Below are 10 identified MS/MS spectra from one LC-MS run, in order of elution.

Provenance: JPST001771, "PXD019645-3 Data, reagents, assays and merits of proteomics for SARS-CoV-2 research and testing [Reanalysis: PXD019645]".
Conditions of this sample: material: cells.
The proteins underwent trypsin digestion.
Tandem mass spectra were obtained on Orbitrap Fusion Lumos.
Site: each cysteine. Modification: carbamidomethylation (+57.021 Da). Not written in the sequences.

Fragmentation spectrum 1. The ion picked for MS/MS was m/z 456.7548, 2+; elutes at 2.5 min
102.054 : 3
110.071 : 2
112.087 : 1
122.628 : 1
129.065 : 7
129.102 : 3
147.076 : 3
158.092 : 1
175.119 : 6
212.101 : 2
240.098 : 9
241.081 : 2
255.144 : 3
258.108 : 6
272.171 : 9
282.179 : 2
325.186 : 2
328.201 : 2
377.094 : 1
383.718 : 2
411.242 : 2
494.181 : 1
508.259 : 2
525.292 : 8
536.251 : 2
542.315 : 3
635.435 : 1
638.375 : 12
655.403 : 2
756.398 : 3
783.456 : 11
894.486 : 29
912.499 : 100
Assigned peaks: y1 +R 175.119, y2 +P 272.171, y4 +NR 542.315, y5 +L 655.403, y5^2 328.201, y6 +Q 783.456, b2 +EQ 258.108, y1-17 158.092, y2-17 255.144, y3-17 411.242, y4-17 525.292, y5-17 638.375, y6-17^2 383.718, b2-18 240.098, b2-17 241.081, a1 102.054, parent 912.499, immonium R-17 112.087
ID: EQLNRPR
Confidence in the match: near certain, 99%
Measured neutral mass: 911.495 Da

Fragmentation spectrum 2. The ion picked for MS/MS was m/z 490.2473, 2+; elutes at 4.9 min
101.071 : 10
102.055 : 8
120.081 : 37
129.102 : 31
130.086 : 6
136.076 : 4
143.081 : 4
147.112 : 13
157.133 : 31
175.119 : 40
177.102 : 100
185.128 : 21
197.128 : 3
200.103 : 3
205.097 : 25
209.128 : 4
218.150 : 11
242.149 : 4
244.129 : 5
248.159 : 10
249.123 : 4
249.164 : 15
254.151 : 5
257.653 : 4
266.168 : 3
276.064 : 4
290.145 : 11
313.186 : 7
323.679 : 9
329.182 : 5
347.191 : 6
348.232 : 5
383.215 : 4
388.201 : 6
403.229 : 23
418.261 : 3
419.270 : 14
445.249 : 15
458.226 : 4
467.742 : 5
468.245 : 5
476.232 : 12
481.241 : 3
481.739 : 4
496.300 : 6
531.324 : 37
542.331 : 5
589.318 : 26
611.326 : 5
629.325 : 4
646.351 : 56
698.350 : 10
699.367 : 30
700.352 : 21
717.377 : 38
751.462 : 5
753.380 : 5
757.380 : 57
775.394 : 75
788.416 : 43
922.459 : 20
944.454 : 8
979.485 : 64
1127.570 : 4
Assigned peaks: y1 +R 175.119, y2 +D 290.145, y3 +L 403.229, y4 +K 531.324, y4^2 266.168, y5 +D 646.351, y5^2 323.679, y6 +E 775.394, y6^2 388.201, y7 +F 922.459, b2 +GF 205.097, y4-17^2 257.653, y5-17 629.325, y6-18 757.380, a2 177.102, parent-18^2 481.241, parent 979.485, int DK 244.129, immonium E 102.055, immonium F 120.081, parent-18^2 iso1 481.739
ID: GFEDKLDR
Confidence in the match: near certain, 99%
Measured neutral mass: 978.480 Da

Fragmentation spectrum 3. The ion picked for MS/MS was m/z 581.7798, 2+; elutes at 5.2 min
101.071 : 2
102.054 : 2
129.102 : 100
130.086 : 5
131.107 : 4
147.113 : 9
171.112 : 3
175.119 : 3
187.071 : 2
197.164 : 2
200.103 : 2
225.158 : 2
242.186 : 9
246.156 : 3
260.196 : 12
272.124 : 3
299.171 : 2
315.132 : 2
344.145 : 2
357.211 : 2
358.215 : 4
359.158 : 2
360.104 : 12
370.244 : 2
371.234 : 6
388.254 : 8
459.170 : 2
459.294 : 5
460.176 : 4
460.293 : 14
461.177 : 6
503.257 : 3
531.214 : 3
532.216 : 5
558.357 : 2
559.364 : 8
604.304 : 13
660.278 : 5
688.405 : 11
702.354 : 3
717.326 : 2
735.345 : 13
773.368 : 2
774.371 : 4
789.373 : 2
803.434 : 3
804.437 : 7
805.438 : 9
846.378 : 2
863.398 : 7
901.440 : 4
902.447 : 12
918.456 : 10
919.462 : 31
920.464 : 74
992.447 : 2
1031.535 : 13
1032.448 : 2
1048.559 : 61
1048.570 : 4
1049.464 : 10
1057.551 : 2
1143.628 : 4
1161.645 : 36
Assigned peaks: y1 +R 175.119, y2 +A 246.156, y4 +QE 503.257, y5 +T 604.304, y6 +M 735.345, y7 +Q 863.398, y8 +E 992.447, y9 +G 1049.464, b2 +LG 171.112, y7-17 846.378, y9-17 1032.448, immonium Q 101.071, immonium E 102.054
ID: LGEQMTQEAR
Confidence in the match: very likely, 90%
Measured neutral mass: 1161.545 Da

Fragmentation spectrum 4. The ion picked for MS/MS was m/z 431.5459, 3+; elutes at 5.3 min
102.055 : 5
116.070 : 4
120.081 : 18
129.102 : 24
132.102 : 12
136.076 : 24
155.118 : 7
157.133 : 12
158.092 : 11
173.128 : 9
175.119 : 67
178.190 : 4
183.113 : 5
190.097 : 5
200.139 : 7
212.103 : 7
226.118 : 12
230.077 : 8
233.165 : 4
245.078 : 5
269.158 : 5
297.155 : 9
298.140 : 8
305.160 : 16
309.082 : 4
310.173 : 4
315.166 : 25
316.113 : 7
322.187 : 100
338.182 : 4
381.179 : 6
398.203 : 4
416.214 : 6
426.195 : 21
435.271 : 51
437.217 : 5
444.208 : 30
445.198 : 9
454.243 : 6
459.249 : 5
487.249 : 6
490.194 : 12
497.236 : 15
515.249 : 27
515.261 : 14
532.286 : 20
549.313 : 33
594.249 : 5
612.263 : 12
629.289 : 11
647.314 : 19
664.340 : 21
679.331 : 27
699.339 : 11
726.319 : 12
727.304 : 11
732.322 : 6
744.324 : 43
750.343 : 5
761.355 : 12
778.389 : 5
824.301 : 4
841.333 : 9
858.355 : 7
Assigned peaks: y1 +R 175.119, y2 +F 322.187, y3 +L 435.271, y4 +N 549.313, y5 +D 664.340, y6 +N 778.389, b2 +KA 200.139, b3 +D 315.166, b4 +E 444.208, b5 +A 515.249, b6 +N 629.289, b8 +DN 858.355, y1-17 158.092, y2-17 305.160, y4-17 532.286, y5-17 647.314, y6-17 761.355, y6-17^2 381.179, b2-17 183.113, b3-18 297.155, b3-17 298.140, b4-18 426.195, b5-18 497.236, b6-17 612.263, b8-17 841.333, a4 416.214, a5 487.249, int ND 230.077, int DE 245.078, int ADE 316.113, immonium E 102.055, immonium F 120.081
ID: KADEANDNLFR
Confidence in the match: near certain, 99%
Measured neutral mass: 1291.616 Da

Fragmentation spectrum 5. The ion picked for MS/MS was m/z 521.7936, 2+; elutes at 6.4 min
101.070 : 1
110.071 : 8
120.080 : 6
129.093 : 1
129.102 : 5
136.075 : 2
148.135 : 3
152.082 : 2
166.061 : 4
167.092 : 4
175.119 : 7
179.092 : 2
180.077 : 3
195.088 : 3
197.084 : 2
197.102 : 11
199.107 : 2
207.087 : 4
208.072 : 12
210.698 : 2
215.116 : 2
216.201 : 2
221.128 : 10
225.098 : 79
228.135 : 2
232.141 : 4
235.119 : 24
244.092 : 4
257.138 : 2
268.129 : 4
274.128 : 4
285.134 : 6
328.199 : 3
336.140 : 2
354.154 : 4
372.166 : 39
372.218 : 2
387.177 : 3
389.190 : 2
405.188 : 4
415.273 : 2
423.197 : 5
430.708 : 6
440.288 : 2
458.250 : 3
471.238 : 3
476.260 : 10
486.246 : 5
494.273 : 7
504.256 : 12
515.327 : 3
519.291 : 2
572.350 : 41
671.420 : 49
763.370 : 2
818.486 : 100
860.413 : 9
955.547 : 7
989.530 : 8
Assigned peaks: y1 +R 175.119, y2 +G 232.141, y5 +AVI 515.327, y6 +G 572.350, y7 +V 671.420, y8 +F 818.486, y9 +H 955.547, b2 +SH 225.098, b3 +F 372.166, b4 +V 471.238, y2-17 215.116, y3-17 328.199, b2-18 207.087, b3-18 354.154, a2 197.102, int VGA 228.135, int HF-28 257.138, int HF 285.134, immonium H 110.071, immonium F 120.080
ID: SHFVGAVIGR
Confidence in the match: near certain, 99%
Measured neutral mass: 1041.573 Da

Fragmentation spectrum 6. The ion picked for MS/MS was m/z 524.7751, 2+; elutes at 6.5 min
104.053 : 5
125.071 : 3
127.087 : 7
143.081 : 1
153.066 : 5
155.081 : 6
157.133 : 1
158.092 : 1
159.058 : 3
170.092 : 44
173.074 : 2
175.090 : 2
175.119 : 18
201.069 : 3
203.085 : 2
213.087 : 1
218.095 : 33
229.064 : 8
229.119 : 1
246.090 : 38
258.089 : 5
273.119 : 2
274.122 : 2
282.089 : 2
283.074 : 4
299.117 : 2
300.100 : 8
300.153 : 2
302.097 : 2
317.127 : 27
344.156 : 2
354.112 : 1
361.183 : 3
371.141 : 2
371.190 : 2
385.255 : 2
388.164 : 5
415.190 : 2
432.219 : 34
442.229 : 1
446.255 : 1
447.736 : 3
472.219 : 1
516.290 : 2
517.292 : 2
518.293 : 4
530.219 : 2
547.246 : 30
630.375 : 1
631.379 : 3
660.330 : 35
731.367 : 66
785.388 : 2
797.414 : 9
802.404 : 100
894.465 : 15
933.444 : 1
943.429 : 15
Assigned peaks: y1 +R 175.119, y3 +LP 385.255, y7 797.414, y8 +P 894.465, y8^2 447.736, b2 +GP 155.081, y1-17 158.092, a2 127.087
ID: GPPPEADLPR
Confidence in the match: very likely, 90%
Measured neutral mass: 1047.536 Da

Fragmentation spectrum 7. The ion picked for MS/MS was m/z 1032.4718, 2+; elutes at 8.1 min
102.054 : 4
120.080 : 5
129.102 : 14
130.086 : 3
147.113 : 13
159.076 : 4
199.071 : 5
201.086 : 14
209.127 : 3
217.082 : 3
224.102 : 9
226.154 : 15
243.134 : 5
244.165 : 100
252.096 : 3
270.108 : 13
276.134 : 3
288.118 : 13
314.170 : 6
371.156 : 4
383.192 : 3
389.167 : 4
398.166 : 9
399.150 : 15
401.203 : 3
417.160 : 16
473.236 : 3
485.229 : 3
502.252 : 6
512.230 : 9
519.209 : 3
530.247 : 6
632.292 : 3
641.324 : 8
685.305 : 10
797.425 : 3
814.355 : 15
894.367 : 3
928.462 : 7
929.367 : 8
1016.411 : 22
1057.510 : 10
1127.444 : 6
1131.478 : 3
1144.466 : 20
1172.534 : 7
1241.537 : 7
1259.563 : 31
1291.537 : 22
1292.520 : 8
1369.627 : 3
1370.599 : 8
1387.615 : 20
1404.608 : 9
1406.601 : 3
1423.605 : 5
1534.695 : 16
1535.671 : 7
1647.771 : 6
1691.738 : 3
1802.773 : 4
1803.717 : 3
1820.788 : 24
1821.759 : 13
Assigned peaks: y1 +K 147.113, y2 +P 244.165, y4 +ND 473.236, y6 +PA 641.324, y7 +R 797.425, y8 +M 928.462, y9 +E 1057.510, y10 +D 1172.534, y11 +S 1259.563, y12 +Q 1387.615, y13 +F 1534.695, y14 +L 1647.771, b2 +ES 217.082, b3 +A 288.118, b4 +E 417.160, b5 +L 530.247, b12 1423.605, b16 1820.788, y1-18 129.102, y1-17 130.086, y2-18 226.154, y11-18 1241.537, y12-18 1369.627, y12-17 1370.599, y12-18^2 685.305, b2-18 199.071, b3-18 270.108, b4-18 399.150, b5-18 512.230, b12-17 1406.601, b16-18 1802.773, a1 102.054, a4 389.167, a5 502.252, int SA 159.076, int AE 201.086, int EL 243.134, int FQ 276.134, int AEL 314.170, int PAND 398.166, int SAEL 401.203, immonium F 120.080
ID: ESAELFQSDEMRPANDPK
Confidence in the match: near certain, 99%
Measured neutral mass: 2062.929 Da

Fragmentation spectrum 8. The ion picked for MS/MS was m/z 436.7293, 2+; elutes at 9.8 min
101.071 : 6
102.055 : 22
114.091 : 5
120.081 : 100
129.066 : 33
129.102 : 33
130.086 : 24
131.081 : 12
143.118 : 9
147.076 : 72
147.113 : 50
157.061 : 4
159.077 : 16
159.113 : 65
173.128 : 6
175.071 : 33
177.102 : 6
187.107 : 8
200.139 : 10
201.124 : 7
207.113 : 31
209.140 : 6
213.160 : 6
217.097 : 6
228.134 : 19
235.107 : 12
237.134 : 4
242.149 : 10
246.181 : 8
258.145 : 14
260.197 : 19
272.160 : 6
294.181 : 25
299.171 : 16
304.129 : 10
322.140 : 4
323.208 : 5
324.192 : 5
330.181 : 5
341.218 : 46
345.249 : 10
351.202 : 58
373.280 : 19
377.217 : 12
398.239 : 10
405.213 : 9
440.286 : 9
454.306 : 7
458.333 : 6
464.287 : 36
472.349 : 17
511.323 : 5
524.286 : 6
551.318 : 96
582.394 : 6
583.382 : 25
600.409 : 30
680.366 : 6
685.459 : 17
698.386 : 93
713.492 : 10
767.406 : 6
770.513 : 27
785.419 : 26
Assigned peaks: y1 +K 147.113, y2 +F 294.181, y3 +G 351.202, y4 +L 464.287, y5 +S 551.318, y6 +F 698.386, y7 +S 785.419, b2 +SS 175.071, b3 +F 322.140, y1-18 129.102, y1-17 130.086, y7-18 767.406, b2-18 157.061, b3-18 304.129, a2 147.076, int SL-28 173.128, int SL 201.124, int SF-28 207.113, int SF-18 217.097, int SF 235.107, int SLG 258.145, int FSLG 405.213, immonium F 120.081
ID: SSFSLGFK
Confidence in the match: near certain, 99%
Measured neutral mass: 871.444 Da

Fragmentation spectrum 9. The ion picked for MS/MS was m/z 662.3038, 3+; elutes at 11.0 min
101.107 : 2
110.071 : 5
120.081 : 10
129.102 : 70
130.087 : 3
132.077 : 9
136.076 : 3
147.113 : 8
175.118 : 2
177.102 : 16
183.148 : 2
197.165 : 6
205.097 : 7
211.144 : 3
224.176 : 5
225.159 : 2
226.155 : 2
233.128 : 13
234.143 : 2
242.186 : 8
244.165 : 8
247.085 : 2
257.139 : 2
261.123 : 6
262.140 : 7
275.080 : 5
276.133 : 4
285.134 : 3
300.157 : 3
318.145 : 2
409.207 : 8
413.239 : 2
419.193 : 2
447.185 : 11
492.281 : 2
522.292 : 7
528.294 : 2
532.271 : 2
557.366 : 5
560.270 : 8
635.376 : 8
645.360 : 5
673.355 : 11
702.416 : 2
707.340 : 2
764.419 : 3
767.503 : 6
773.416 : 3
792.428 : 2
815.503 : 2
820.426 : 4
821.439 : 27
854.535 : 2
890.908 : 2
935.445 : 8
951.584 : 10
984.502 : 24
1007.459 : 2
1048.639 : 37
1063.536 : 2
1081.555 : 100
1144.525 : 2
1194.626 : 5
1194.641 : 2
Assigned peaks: y1 +K 147.113, y2 +P 244.165, y4 +HF 528.294, y8 1007.459, y9 +H 1144.525, y15^2 890.908, b2 +GF 205.097, b3 +A 276.133, y1-18 129.102, y1-17 130.087, y2-18 226.155, a2 177.102, immonium K 101.107, immonium H 110.071, immonium F 120.081, immonium Y 136.076
ID: GFAAAEFFHSNYDHFPK
Confidence in the match: very likely, 90%
Measured neutral mass: 1983.890 Da

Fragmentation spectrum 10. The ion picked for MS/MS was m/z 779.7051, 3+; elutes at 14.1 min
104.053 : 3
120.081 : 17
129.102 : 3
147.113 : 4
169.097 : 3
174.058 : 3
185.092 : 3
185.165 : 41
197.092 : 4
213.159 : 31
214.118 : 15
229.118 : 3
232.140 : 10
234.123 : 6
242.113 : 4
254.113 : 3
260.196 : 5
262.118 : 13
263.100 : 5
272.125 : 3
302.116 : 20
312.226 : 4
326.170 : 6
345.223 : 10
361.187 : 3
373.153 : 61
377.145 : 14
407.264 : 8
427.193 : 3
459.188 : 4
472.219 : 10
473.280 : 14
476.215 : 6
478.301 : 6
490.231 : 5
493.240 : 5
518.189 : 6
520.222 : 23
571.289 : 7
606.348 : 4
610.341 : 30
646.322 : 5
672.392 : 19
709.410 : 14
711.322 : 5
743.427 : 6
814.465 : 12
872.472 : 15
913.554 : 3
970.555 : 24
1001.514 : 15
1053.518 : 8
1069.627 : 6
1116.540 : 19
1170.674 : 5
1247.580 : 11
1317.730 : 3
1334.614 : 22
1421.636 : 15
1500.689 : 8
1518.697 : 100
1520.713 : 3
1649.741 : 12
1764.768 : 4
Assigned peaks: y2 +GR 232.140, y3 +I 345.223, y4 +Q 473.280, y5 +H 610.341, y6 +V 709.410, y7 +Y 872.472, y8 +E 1001.514, y9 +D 1116.540, y10 +M 1247.580, y11 +S 1334.614, y12 +S 1421.636, y12^2 711.322, y13 +P 1518.697, y14 +M 1649.741, y15 +D 1764.768, b2 +LV 213.159, b3 +V 312.226, y13-18 1500.689, a2 185.165, int PS 185.092, int VN 214.118, int NF-28 234.123, int PSS-18 254.113, int NF 262.118, int FD 263.100, int PSS 272.125, int VNF 361.187, int NFD 377.145, int VNFD 476.215, int PSSMD 518.189, immonium M 104.053, immonium F 120.081
ID: LVVNFDMPSSMDEYVHQIGR
Confidence in the match: near certain, 99%
Measured neutral mass: 2336.093 Da